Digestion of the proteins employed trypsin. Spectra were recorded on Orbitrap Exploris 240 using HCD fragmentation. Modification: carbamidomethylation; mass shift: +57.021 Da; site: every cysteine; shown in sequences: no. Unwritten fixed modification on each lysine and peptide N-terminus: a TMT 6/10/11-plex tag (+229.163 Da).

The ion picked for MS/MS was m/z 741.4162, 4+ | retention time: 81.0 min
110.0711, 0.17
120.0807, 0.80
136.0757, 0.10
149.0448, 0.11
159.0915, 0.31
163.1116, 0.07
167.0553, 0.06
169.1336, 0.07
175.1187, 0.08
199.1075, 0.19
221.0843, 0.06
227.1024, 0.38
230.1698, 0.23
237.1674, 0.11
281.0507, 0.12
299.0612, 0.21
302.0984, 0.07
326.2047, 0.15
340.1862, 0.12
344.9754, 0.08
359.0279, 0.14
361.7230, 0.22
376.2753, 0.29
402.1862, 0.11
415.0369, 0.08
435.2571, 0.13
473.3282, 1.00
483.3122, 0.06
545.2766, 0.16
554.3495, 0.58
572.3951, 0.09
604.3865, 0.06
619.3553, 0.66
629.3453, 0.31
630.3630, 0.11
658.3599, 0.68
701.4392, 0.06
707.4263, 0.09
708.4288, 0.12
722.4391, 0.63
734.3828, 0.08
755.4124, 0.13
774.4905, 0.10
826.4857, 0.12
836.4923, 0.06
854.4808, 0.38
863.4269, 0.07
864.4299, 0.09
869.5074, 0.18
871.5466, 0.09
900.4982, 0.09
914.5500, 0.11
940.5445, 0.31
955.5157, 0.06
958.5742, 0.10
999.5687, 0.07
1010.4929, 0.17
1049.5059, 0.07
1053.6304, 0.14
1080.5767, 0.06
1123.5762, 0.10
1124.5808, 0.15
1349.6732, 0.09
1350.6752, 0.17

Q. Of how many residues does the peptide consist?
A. 24 residues long.

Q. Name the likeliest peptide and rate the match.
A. GPVAPAFALWDGELLTHSGLEVPK
Chance of being right: 99%
Alternative assignments: none in contention

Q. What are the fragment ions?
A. 473.3282 y2, 120.0807 imm(F), 722.4391 b6, 554.3495 b4, 159.0915 imm(W), 940.5445 b8, 376.2753 y1, 230.1698 tag ion, 869.5074 b7, 110.0711 imm(H), 1053.6304 b9, 237.1674 y2²⁺, 958.5742 y7, 572.3951 y3, 871.5466 y6, 302.0984 int DGE, 483.3122 b3, 701.4392 y4, 955.5157 y15²⁺

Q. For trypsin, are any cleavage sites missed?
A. None.

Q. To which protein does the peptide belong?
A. SPRY domain-containing protein 4 (Spryd4, Q91WK1), residues 182 to 205.

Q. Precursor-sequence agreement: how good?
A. Expected m/z 741.4165; deviation -0.4 ppm.

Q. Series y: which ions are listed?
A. y1, y2, y3, y4, y6, y7 and y15.